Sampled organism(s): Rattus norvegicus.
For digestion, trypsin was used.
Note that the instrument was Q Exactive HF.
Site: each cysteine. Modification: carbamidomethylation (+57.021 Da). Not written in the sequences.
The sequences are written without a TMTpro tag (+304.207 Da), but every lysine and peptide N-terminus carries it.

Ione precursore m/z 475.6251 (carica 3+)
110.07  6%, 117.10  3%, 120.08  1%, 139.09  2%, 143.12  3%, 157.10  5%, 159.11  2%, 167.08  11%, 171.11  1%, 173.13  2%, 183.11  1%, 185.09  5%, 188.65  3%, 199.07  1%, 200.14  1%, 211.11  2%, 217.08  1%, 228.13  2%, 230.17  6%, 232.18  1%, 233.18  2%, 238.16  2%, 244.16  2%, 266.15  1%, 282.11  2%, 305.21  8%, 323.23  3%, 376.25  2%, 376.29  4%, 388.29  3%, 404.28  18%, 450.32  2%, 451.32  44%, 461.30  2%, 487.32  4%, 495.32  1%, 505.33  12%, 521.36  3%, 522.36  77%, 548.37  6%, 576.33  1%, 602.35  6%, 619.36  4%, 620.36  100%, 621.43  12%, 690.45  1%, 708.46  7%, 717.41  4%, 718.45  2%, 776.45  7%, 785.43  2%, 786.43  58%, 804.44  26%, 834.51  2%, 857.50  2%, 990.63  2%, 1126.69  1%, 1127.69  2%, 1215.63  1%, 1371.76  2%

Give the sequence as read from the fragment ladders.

Precursor m/z = 475.6251, charge = 3+, neutral mass = 1423.853 Da.

y series, read from the C-terminus, starting from water plus a proton (19.018):
y1 451.32: +432.30 = K(+304.21)
y2 522.36: +71.04 = A
y3 621.43: +99.07 = V
y4 708.46: +87.03 = S
Remaining mass between the last y ion and MH+: 716.40 = an unassigned stretch

From the N-terminus, the b series, with one proton (1.007) as its origin:
b1 404.28: +403.27 = V with the terminal +304.21
b2 505.33: +101.05 = T
b3 620.36: +115.03 = D
b4 717.41: +97.05 = P
b5 804.44: +87.03 = S
From the last b ion up to MH+ less water: 602.41 = an unassigned stretch

The peptide matched here is VTDPSVAK; its mass is calculated as 1423.853 Da.

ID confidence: 99%
Annotated peaks:
143.12	internal-VA-CO
157.10	internal-PS-CO
167.08	internal-PS-H2O
171.11	internal-VA
185.09	internal-PS
199.07	internal-TD-H2O
217.08	internal-TD
305.21	cleaved tag
376.29	a1+
404.28	b1+
451.32	y1+
487.32	b2-H2O+
505.33	b2+
522.36	y2+
602.35	b3-H2O+
620.36	b3+
621.43	y3+
690.45	y4-H2O+
708.46	y4+
717.41	b4+
776.45	a5+
786.43	b5-H2O+
804.44	b5+